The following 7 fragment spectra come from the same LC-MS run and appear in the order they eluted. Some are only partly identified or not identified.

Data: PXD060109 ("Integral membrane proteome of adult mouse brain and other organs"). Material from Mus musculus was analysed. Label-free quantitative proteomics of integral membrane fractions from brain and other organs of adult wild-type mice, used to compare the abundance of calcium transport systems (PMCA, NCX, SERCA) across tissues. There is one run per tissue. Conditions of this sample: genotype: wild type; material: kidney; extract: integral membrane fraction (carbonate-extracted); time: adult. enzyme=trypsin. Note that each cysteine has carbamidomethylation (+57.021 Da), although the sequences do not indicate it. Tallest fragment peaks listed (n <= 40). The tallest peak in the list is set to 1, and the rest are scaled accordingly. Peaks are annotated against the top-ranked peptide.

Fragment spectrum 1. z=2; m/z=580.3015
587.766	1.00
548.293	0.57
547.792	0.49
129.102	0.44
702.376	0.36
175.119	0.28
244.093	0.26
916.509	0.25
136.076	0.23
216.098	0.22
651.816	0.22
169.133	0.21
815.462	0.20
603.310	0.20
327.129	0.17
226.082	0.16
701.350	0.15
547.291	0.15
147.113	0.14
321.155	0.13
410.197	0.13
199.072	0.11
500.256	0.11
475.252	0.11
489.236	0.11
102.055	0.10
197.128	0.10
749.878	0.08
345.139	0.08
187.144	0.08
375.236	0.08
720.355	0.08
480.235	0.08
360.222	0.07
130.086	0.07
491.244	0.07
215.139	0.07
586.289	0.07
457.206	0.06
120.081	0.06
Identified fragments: y1-H2O+ = 129.102 | y1-NH3+ = 130.086 | y1+ = 147.113 | a2+ = 216.098 | b2-H2O+ = 226.082 | b2+ = 244.093 | b3-H2O+ = 327.129 | b3+ = 345.139 | y3+ = 360.222 | int(VQDN) = 457.206 | y4+ = 475.252 | y5+ = 603.310 | y6+ = 702.376 | y7+ = 815.462 | y8+ = 916.509
Proposed sequence: N[Deamidated]QTLVQDNVK (0.70); else NQ[Deamidated]TLVQDNVK (0.25)

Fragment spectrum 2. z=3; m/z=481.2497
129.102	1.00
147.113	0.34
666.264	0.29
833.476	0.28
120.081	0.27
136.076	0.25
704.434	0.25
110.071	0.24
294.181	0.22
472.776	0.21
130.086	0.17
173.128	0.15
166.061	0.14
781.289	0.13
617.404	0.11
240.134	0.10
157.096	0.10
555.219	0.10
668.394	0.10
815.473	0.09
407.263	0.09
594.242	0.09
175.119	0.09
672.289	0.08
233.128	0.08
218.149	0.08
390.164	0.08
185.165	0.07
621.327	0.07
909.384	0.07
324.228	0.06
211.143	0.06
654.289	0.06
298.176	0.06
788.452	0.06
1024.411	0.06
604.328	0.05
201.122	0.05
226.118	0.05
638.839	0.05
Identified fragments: immonium H = 110.071 | y1-H2O+ = 129.102 | y1-NH3+ = 130.086 | immonium Y = 136.076 | y1+ = 147.113 | b1+ = 166.061 | y2-NH3+ = 201.122 | y2+ = 218.149 | int(PYE) = 390.164 | b4+ = 555.219 | y5+ = 604.328 | y11++ = 638.839 | b5+ = 654.289 | y7+ = 788.452
Proposed sequence: [Formyl]-HPYEVAIKEEAK (0.90)

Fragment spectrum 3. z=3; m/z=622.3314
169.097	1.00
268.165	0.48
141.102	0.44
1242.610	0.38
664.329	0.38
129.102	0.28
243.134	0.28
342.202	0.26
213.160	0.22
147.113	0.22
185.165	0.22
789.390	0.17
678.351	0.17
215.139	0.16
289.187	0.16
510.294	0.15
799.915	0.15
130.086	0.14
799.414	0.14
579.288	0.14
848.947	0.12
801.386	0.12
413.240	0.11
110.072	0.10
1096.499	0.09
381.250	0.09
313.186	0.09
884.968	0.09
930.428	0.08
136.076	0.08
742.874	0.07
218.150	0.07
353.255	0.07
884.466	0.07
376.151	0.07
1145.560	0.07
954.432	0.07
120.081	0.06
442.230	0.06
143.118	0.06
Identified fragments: immonium H = 110.072 | y1-H2O+ = 129.102 | y1-NH3+ = 130.086 | immonium Y = 136.076 | a2+ = 141.102 | y1+ = 147.113 | b2+ = 169.097 | int(VL-CO) = 185.165 | int(VL) = 213.160 | int(LE-CO) = 215.139 | y2+ = 218.150 | int(LE) = 243.134 | b3+ = 268.165 | y3+ = 289.187 | int(PSK) = 313.186 | int(VLE) = 342.202 | a4+ = 353.255 | int(PYD) = 376.151 | b4+ = 381.250 | int(AVLE) = 413.240 | int(PSKE) = 442.230 | b5+ = 510.294 | int(PSKEH) = 579.288 | y6+ = 664.329 | y12++ = 678.351 | y13++ = 742.874 | y14++ = 799.414 | y14++ M+1 = 799.915 | y7+ = 801.386 | y15++ = 848.947 | y16++ = 884.466 | y16++ M+1 = 884.968 | y8+ = 930.428 | y10+ = 1145.560 | y11+ = 1242.610
Proposed sequence: PAVLEIPSKEHPYDAAK (0.99)

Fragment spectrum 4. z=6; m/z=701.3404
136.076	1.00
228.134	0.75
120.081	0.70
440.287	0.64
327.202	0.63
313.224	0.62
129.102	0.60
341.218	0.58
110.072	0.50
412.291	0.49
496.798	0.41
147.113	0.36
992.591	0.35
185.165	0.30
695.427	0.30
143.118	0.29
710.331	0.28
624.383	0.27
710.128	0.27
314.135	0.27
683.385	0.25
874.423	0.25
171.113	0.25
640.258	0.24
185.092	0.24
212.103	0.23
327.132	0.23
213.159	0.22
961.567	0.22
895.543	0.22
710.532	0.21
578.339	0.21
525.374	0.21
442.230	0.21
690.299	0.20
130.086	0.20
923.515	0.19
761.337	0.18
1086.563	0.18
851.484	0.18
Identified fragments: -
Proposed sequence: no confident match

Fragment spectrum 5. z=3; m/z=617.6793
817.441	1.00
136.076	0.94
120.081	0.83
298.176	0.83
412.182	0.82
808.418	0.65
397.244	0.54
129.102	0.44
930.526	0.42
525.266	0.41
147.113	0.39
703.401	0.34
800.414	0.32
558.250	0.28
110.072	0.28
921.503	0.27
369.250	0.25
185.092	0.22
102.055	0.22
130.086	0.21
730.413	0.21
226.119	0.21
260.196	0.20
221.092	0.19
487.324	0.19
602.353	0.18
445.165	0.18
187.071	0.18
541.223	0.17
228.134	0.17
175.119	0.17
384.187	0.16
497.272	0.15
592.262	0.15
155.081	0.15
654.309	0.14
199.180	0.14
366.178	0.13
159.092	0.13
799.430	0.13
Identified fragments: immonium E = 102.055 | y1-H2O+ = 129.102 | y1-NH3+ = 130.086 | y1+ = 147.113 | int(PG) = 155.081 | b2+ = 185.092 | int(GE) = 187.071 | int(PGA) = 226.119 | int(IN) = 228.134 | y2+ = 260.196 | b3+ = 298.176 | a4+ = 369.250 | b4+ = 397.244 | int(PGAGE) = 412.182 | int(NTDN) = 445.165 | y4+ = 487.324 | int(PGAGEI) = 525.266 | y5+ = 602.353 | y6+ = 703.401 | y7-H2O+ = 799.430 | y7-NH3+ = 800.414 | b9+ = 808.418 | y7+ = 817.441 | b10+ = 921.503 | y8+ = 930.526
Proposed sequence: SPLVPGAGEIINTDNIIK (0.99)

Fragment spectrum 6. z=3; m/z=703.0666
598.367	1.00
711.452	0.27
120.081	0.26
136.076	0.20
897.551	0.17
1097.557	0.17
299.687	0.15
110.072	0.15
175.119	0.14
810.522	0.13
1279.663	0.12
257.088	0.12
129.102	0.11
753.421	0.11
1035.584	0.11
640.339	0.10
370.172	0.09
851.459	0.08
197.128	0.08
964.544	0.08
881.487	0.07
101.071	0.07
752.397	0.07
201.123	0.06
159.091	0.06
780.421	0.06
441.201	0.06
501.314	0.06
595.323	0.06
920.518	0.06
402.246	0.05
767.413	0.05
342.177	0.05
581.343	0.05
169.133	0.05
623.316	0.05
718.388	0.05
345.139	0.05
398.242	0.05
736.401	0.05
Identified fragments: immonium Q = 101.071 | a1+ = 129.102 | int(PV-CO) = 169.133 | y1+ = 175.119 | int(PV) = 197.128 | int(LS) = 201.123 | y5++ = 299.687 | int(QTD) = 345.139 | b3+ = 398.242 | y3+ = 402.246 | y4+ = 501.314 | y5-NH3+ = 581.343 | y5+ = 598.367 | b5-NH3+ = 623.316 | b5+ = 640.339 | y6+ = 711.452 | b6-NH3+ = 736.401 | b6+ = 753.421 | y7+ = 810.522 | b7+ = 881.487 | y8+ = 897.551 | b9+ = 1097.557 | b11-H2O+ = 1279.663
Proposed sequence: [Formyl]-KLQNQLQTDLSVIPVINR (0.45)

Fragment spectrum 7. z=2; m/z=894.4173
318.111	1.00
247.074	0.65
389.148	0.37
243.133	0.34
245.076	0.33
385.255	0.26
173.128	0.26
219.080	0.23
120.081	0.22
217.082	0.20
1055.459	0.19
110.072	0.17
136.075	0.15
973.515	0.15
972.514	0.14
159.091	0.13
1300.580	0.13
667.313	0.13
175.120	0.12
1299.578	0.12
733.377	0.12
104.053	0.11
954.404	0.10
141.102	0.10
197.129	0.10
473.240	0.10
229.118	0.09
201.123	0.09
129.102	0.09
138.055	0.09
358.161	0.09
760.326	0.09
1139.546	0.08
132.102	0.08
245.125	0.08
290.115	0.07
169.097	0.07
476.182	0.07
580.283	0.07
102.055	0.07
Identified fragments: immonium E = 102.055 | immonium M = 104.053 | immonium H = 110.072 | immonium F = 120.081 | y1+ = 132.102 | int(LD-CO) = 201.123 | int(DE-CO) = 217.082 | a2+ = 219.080 | int(LD) = 229.118 | y2-H2O+ = 243.133 | int(DE) = 245.076 | b2+ = 247.074 | a3+ = 290.115 | b3+ = 318.111 | y3-H2O+ = 358.161 | b4+ = 389.148 | int(PFLD) = 473.240 | b5+ = 476.182 | y6+ = 733.377 | b8+ = 760.326 | b10+ = 954.404 | b11+ = 1055.459 | b13+ = 1299.578 | b13+ M+1 = 1300.580
Proposed sequence: [Formyl]-SMAASGNLGHTPFLDEL (0.90)